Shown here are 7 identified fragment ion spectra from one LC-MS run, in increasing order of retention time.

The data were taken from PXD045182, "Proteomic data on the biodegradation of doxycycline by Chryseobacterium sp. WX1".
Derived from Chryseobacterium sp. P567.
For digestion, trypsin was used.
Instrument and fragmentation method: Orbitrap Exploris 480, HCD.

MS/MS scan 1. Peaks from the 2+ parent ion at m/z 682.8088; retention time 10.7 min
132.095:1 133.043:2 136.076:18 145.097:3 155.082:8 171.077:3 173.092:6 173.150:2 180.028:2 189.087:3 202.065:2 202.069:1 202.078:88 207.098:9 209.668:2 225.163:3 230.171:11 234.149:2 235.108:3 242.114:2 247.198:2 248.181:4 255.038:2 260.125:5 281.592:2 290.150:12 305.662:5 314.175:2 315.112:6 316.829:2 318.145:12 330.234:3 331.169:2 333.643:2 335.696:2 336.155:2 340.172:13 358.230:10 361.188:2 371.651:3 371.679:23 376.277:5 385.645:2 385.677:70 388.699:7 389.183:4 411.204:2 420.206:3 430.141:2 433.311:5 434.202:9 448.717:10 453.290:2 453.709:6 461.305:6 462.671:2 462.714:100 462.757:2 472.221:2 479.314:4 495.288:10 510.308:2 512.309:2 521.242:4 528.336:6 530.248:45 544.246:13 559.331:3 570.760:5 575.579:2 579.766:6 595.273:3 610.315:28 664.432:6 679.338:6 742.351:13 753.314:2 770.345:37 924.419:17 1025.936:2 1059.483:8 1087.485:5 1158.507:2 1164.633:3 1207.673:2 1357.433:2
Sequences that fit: {"(+229.16)-QHDC(+57.02)PGYATS": "99%"}
Modifications: a TMT 6/10/11-plex tag on the N-terminus and carbamidomethylation on C4
Formula: C54[13C]4H86N15[15N]O20S
Precursor error: +0.1 ppm
Measured neutral mass: 1363.603 Da
Residues the ladder does not order: T9-S10
Fragment annotation: 133.043 [imm(C(cam))] | 136.076 [imm(Y)] | 189.087 [y2-H2O] | 207.098 [y2] | 230.171 [whole tag] | 260.125 [y3-H2O] | 315.112 [int C(+57.02)PG] | 318.145 [int PGY] | 330.234 [a1] | 336.155 [int YAT] | 358.230 [b1] | 389.183 [int PGYA] | 430.141 [int DC(+57.02)PG] | 434.202 [b5²⁺] | 453.709 [b6-H2O²⁺] | 462.714 [b6²⁺] | 495.288 [b2] | 544.246 [b7²⁺] | 570.760 [b8-H2O²⁺] | 579.766 [b8²⁺] | 595.273 [y6] | 610.315 [b3] | 742.351 [a4] | 753.314 [b4-NH3] | 770.345 [b4] | 924.419 [b6] | 1059.483 [a7] | 1087.485 [b7]

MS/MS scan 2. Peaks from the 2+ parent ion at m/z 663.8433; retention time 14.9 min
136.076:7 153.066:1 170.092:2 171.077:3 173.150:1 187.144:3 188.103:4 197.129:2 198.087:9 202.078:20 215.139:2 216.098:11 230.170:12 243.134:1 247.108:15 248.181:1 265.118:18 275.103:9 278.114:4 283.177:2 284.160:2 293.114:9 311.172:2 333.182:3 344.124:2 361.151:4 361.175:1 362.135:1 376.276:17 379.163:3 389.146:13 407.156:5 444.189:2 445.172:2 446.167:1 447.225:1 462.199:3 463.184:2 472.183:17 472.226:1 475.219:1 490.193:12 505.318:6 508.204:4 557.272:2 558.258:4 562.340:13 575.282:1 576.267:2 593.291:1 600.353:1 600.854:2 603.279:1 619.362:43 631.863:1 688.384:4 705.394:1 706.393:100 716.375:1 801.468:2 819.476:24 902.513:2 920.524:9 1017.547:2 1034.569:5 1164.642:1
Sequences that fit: {"EYNTLSGGEK(+229.16)": "99%"}
Modifications: a TMT 6/10/11-plex tag on K10
Formula: C54[13C]4H92N13[15N]O21
Precursor error: +4.1 ppm
Measured neutral mass: 1325.672 Da
Residues the ladder does not order: E1-Y2
Fragment annotation: 136.076 [imm(Y)] | 187.144 [int TL-CO] | 188.103 [int NT-CO] | 197.129 [int TL-H2O] | 198.087 [int NT-H2O] | 215.139 [int TL] | 216.098 [int NT] | 230.170 [whole tag] | 265.118 [a2] | 275.103 [b2-H2O] | 278.114 [int YN] | 293.114 [b2] | 376.276 [y1] | 379.163 [a3] | 389.146 [b3-H2O] | 407.156 [b3] | 490.193 [b4-H2O] | 505.318 [y2] | 508.204 [b4] | 562.340 [y3] | 603.279 [b5-H2O] | 619.362 [y4] | 688.384 [y5-H2O] | 706.393 [y5] | 801.468 [y6-H2O] | 819.476 [y6] | 902.513 [y7-H2O] | 920.524 [y7] | 1017.547 [y8-NH3] | 1034.569 [y8]

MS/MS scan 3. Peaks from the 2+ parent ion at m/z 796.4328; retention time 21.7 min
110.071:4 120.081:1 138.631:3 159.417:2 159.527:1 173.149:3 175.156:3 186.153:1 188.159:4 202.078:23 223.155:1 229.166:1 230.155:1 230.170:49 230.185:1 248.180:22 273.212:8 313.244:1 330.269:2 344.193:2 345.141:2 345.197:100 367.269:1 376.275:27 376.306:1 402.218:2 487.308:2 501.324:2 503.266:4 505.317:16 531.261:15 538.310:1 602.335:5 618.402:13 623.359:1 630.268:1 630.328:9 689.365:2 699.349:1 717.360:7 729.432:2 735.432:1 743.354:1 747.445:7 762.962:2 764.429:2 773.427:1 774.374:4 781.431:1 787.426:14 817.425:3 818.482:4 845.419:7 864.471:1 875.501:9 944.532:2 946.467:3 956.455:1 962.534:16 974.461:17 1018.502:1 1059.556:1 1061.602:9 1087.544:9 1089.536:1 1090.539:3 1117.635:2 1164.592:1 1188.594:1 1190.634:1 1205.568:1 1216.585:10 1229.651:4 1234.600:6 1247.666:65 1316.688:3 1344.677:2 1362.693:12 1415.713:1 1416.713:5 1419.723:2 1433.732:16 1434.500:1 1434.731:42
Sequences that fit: {"(+229.16)-N(+0.98)GEVSGAEIEK(+229.16)": "99%"}
Modifications: a TMT 6/10/11-plex tag on the N-terminus, deamidation on N1 and a TMT 6/10/11-plex tag on K11
Formula: C62[13C]8H116N14[15N]2O25
Precursor error: +0.2 ppm
Measured neutral mass: 1590.851 Da
Residues the ladder does not order: none
Fragment annotation: 230.170 [whole tag] | 345.141 [int SGAE] | 345.197 [b1] | 376.275 [y1] | 402.218 [b2] | 487.308 [y2-H2O] | 503.266 [a3] | 505.317 [y2] | 531.261 [b3] | 602.335 [a4] | 618.402 [y3] | 630.328 [b4] | 689.365 [a5] | 699.349 [b5-H2O] | 717.360 [b5] | 729.432 [y4-H2O] | 747.445 [y4] | 774.374 [b6] | 787.426 [parent-H2O²⁺] | 817.425 [a7] | 818.482 [y5] | 845.419 [b7] | 875.501 [y6] | 944.532 [y7-H2O] | 946.467 [a8] | 956.455 [b8-H2O] | 962.534 [y7] | 974.461 [b8] | 1059.556 [a9] | 1061.602 [y8] | 1087.544 [b9] | 1188.594 [a10] | 1190.634 [y9] | 1216.585 [b10] | 1229.651 [y10-H2O] | 1247.666 [y10]

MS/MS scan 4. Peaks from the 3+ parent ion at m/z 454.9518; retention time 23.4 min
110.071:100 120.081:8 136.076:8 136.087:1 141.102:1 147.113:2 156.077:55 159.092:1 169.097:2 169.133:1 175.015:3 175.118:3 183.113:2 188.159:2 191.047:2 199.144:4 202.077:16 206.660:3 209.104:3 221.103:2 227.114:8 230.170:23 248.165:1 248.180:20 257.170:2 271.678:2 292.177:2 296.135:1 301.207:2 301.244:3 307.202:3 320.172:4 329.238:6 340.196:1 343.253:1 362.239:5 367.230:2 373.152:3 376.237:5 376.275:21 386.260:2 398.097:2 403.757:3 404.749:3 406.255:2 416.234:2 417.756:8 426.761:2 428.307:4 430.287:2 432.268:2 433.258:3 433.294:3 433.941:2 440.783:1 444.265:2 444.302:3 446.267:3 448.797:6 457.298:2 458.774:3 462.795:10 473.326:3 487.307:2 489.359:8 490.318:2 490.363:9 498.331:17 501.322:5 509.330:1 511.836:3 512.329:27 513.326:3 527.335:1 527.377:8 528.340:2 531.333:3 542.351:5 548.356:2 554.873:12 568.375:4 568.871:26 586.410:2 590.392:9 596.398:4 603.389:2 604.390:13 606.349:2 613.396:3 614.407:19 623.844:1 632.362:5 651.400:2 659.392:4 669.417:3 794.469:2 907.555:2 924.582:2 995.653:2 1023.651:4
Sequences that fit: {"(+229.16)-VQRPTLVLAH": "99%"}
Modifications: a TMT 6/10/11-plex tag on the N-terminus
Formula: C59[13C]4H108N17[15N]O15
Precursor error: -0.8 ppm
Protein match: UvrABC system protein B (uvrB, A0A1Z3W6K2)
Measured neutral mass: 1361.834 Da
Residues the ladder does not order: P4-T5
Fragment annotation: 110.071 [imm(H)] | 156.077 [y1] | 209.104 [y2-H2O] | 227.114 [y2] | 230.170 [whole tag] | 301.244 [a1] | 307.202 [b3²⁺] | 329.238 [b1] | 340.196 [y3] | 406.255 [b5²⁺] | 457.298 [b2] | 462.795 [b6²⁺] | 512.329 [b7²⁺] | 568.871 [b8²⁺] | 604.390 [b9²⁺] | 613.396 [b3] | 794.469 [b5-NH3] | 907.555 [b6-NH3] | 924.582 [b6] | 995.653 [a7] | 1023.651 [b7]

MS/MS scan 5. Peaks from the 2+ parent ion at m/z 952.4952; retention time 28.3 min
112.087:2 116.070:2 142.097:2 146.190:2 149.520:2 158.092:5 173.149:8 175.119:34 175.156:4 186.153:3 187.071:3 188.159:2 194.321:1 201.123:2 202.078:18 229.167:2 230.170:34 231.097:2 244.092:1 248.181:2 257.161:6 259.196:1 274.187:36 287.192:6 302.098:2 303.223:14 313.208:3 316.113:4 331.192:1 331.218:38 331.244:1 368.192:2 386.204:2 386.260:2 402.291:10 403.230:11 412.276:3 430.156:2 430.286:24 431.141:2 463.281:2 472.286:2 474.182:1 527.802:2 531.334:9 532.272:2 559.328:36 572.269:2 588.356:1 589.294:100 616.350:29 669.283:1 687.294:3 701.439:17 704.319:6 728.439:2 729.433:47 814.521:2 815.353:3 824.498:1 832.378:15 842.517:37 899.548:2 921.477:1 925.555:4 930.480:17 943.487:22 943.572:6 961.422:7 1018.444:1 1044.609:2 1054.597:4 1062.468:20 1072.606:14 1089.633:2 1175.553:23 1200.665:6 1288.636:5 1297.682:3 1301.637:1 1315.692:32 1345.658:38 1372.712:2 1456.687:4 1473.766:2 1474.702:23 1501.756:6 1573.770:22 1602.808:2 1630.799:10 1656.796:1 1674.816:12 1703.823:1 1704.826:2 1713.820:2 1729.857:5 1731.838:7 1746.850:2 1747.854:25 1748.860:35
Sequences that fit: {"(+229.16)-TVEGIITEQN(+0.98)GEEVR": "99%"}
Modifications: a TMT 6/10/11-plex tag on the N-terminus and deamidation on N10
Formula: C77[13C]4H135N20[15N]O31
Precursor error: +1.1 ppm
Protein match: Oleate hydratase (EU348_03940, A0A411DJC5)
Measured neutral mass: 1902.976 Da
Residues the ladder does not order: none
Fragment annotation: 112.087 [imm(R-NH3)] | 158.092 [y1-NH3] | 175.119 [y1] | 187.071 [int EG] | 230.170 [whole tag] | 231.097 [int TE] | 244.092 [int QN(+0.98)] | 257.161 [y2-NH3] | 274.187 [y2] | 302.098 [int N(+0.98)GE] | 303.223 [a1] | 316.113 [int GEE] | 331.218 [b1] | 386.204 [y3-NH3] | 402.291 [a2] | 403.230 [y3] | 412.276 [b2-H2O] | 430.156 [int EQN(+0.98)G] | 430.286 [b2] | 431.141 [int N(+0.98)GEE] | 474.182 [int TEQN(+0.98)] | 531.334 [a3] | 532.272 [y4] | 559.328 [b3] | 572.269 [y5-NH3] | 588.356 [a4] | 589.294 [y5] | 616.350 [b4] | 687.294 [y6-NH3] | 701.439 [a5] | 704.319 [y6] | 729.433 [b5] | 814.521 [a6] | 815.353 [y7-NH3] | 832.378 [y7] | 842.517 [b6] | 925.555 [b7-H2O] | 943.487 [parent-H2O²⁺] | 943.572 [b7] | 961.422 [y8] | 1044.609 [a8] | 1054.597 [b8-H2O] | 1062.468 [y9] | 1072.606 [b8] | 1175.553 [y10] | 1200.665 [b9] | 1288.636 [y11] | 1297.682 [b10-H2O] | 1315.692 [b10] | 1345.658 [y12] | 1372.712 [b11] | 1456.687 [y13-H2O] | 1473.766 [a12] | 1474.702 [y13] | 1501.756 [b12] | 1573.770 [y14] | 1602.808 [a13] | 1630.799 [b13] | 1729.857 [b14]

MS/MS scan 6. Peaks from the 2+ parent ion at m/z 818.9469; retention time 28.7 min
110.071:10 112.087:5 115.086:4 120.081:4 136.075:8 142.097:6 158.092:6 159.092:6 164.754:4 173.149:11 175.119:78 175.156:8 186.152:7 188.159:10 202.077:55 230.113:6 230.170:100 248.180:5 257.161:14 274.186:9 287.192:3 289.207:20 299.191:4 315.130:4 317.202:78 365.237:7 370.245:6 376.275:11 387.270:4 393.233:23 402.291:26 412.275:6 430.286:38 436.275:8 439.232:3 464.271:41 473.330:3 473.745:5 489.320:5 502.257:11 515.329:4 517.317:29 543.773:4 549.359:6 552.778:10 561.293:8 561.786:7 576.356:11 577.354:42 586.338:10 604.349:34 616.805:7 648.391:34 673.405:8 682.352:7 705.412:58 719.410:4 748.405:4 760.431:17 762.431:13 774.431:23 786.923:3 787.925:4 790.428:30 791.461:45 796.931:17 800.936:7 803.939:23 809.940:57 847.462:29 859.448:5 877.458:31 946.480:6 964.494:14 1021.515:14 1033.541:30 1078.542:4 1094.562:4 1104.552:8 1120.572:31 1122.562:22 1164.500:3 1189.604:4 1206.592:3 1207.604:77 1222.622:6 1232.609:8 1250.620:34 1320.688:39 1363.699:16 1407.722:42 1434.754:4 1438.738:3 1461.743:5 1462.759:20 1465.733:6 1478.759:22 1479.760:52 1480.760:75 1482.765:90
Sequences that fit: {"(+229.16)-SISSWSSGTQIVR": "99%"}
Modifications: a TMT 6/10/11-plex tag on the N-terminus
Formula: C68[13C]4H118N19[15N]O23
Precursor error: +0.6 ppm
Protein match: DUF5074 domain-containing protein (EU348_12560, A0A411DNU2)
Measured neutral mass: 1635.879 Da
Residues the ladder does not order: none
Fragment annotation: 112.087 [imm(R-NH3)] | 158.092 [y1-NH3] | 159.092 [imm(W)] | 175.119 [y1] | 230.113 [int TQ] | 230.170 [whole tag] | 257.161 [y2-NH3] | 274.186 [y2] | 289.207 [a1] | 317.202 [b1] | 370.245 [y3-NH3] | 387.270 [y3] | 402.291 [a2] | 412.275 [b2-H2O] | 430.286 [b2] | 489.320 [a3] | 515.329 [y4] | 517.317 [b3] | 576.356 [a4] | 586.338 [b4-H2O] | 604.349 [b4] | 760.431 [y7] | 762.431 [a5] | 790.428 [b5] | 809.940 [parent-H2O²⁺] | 847.462 [y8] | 859.448 [b6-H2O] | 877.458 [b6] | 946.480 [b7-H2O] | 964.494 [b7] | 1021.515 [b8] | 1033.541 [y9] | 1094.562 [a9] | 1104.552 [b9-H2O] | 1120.572 [y10] | 1122.562 [b9] | 1189.604 [y11-H2O] | 1207.604 [y11] | 1222.622 [a10] | 1232.609 [b10-H2O] | 1250.620 [b10] | 1320.688 [y12] | 1363.699 [b11] | 1462.759 [b12]

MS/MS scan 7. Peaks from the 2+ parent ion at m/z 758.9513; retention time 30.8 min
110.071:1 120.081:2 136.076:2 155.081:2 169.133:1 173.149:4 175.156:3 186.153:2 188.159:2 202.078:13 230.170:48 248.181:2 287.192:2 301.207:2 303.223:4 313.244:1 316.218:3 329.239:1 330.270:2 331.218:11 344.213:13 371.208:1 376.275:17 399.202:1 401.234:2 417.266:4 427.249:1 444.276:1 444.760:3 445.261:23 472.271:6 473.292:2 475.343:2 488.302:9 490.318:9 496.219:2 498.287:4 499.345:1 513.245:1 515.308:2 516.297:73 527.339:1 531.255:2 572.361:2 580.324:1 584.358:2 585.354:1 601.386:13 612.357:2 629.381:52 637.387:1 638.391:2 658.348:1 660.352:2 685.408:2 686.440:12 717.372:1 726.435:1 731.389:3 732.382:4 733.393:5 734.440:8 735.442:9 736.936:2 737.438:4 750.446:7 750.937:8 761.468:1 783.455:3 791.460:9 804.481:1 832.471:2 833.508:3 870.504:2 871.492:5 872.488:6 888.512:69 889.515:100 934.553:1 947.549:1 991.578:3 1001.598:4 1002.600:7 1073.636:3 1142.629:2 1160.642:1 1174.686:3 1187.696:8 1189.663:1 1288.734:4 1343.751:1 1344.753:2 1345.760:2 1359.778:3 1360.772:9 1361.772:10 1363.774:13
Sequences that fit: {"(+229.16)-NTAIPGPFNK(+229.16)": "99%"}
Modifications: a TMT 6/10/11-plex tag on the N-terminus and a TMT 6/10/11-plex tag on K10
Formula: C64[13C]8H115N15[15N]2O18
Precursor error: +4.3 ppm
Protein match: DUF1573 domain-containing protein (EU348_05225, A0A411DJT0)
Measured neutral mass: 1515.888 Da
Residues the ladder does not order: none
Fragment annotation: 120.081 [imm(F)] | 155.081 [int PG] | 230.170 [whole tag] | 316.218 [a1] | 344.213 [b1] | 376.275 [y1] | 399.202 [int PGPF] | 417.266 [a2] | 427.249 [b2-H2O] | 444.760 [y6²⁺] | 445.261 [b2] | 473.292 [y2-NH3] | 488.302 [a3] | 490.318 [y2] | 498.287 [b3-H2O] | 513.245 [int PGPFN] | 516.297 [b3] | 601.386 [a4] | 612.357 [b4-NH3] | 629.381 [b4] | 637.387 [y3] | 726.435 [b5] | 734.440 [y4] | 783.455 [b6] | 791.460 [y5] | 871.492 [y6-NH3] | 872.488 [y6-NH3 iso1] | 888.512 [y6] | 1001.598 [y7]